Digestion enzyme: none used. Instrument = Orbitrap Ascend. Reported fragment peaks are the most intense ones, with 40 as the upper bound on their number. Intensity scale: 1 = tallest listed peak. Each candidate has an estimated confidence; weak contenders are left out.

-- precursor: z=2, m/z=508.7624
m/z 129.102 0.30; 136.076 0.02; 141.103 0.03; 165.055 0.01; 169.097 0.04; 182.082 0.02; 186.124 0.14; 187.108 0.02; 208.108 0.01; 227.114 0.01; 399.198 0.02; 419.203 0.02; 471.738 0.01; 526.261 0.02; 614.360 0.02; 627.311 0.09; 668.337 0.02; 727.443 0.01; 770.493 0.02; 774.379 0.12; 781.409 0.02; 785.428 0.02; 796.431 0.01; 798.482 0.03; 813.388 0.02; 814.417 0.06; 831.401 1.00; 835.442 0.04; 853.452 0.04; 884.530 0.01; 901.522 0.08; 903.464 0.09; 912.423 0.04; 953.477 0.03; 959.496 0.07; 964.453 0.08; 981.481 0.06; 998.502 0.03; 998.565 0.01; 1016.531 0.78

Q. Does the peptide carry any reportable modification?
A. The answer is no.

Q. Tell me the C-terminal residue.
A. Y (tyrosine).

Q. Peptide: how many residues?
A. A total of 9 residues.

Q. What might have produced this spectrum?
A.
1) GKGFTRTSY	firm

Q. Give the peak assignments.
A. 136.08 Imm-Y | 169.10 b2-NH3 | 182.08 y1 | 186.12 b2 | 471.74 y8-NH3++ | 526.26 y4 | 627.31 y5 | 774.38 y6 | 813.39 y7-H2O | 831.40 y7 | 835.44 b8 | 959.50 y8

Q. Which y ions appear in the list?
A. y1, y4, y5, y6, y7 and y8.

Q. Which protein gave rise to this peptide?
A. Zinc finger protein with KRAB and SCAN domains 4 (ZKSCAN4, Q969J2), residues 521 to 529.